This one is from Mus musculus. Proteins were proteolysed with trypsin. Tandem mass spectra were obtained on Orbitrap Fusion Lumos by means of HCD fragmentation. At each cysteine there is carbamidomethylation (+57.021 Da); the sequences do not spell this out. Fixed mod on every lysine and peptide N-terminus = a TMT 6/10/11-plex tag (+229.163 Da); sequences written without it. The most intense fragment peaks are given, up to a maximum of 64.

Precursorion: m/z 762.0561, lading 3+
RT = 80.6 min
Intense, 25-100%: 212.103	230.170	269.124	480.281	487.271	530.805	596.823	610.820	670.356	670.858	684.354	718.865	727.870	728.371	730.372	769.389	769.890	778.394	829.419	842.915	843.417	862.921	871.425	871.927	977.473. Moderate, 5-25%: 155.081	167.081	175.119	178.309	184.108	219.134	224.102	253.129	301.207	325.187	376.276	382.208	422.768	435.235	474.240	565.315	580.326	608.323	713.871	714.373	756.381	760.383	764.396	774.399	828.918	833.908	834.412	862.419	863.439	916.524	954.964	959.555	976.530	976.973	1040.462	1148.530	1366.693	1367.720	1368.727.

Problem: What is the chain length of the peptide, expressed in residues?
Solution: Residue count: 17.

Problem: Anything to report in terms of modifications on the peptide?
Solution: No, none to report.

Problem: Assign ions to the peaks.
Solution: 219.13 y2 +VT | 301.21 b1 +A | 487.27 b3 +AD | 422.77 b4++ +K | 959.56 b5 +D | 480.28 b5++ | 530.81 b6++ +T | 610.82 b7++ +C | 684.35 b8++ +F | 727.87 b9++ +S | 778.39 b10++ +T | 842.92 b11++ +E | 871.43 b12++ +G | 976.97 b14++ +PN | 718.87 b9-H2O++ | 769.39 b10-H2O++ | 833.91 b11-H2O++ | 862.42 b12-H2O++ | 756.38 precursor-NH3+++ | 155.08 internal GP | 184.11 internal PN-CO | 212.10 internal PN | 269.12 internal GPN | 325.19 internal PNL | 382.21 internal GPNL | 230.17 intact tag | 728.37 b9++ isotope | 769.89 b10-H2O++ isotope | 834.41 b11-H2O++ isotope | 843.42 b11++ isotope | 862.92 b12-H2O++ isotope | 871.93 b12++ isotope | 977.47 b14++ isotope

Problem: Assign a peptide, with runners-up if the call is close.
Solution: AADKDTCFSTEGPNLVT (99%)

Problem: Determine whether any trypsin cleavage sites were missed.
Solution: Yes, 1; the enzyme did not cut after K4.